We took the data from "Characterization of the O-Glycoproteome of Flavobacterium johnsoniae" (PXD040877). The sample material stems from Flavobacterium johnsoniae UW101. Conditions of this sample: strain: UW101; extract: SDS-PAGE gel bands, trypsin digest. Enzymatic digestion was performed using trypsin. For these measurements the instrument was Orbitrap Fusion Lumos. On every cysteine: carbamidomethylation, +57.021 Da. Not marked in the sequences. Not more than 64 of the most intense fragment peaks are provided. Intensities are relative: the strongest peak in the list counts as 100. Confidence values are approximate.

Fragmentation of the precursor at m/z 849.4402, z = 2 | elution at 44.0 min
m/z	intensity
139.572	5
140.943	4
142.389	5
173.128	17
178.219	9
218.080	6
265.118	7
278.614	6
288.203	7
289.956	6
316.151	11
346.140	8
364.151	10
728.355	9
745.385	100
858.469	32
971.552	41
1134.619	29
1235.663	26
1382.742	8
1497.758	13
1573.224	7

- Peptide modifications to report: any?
  No, nothing to report.

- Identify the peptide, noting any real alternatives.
  TVDFTYLLPGSSEIR
Confidence: 0.99
Also possible: n/a

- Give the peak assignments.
  a(2)	173.128
internal-TY	265.118
y(2)	288.203
b(3)	316.151
internal-DFT-H2O	346.140
internal-DFT	364.151
y(7)-NH3	728.355
y(7)	745.385
y(8)	858.469
y(9)	971.552
y(10)	1134.619
y(11)	1235.663
y(12)	1382.742
y(13)	1497.758

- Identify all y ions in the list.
  y2, y7, y8, y9, y10, y11, y12 and y13.

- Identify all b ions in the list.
  b3.

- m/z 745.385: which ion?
  You are looking at y(7) at m/z 745.385, which corresponds to the last 7 residues (PGSSEIR), charge 1+.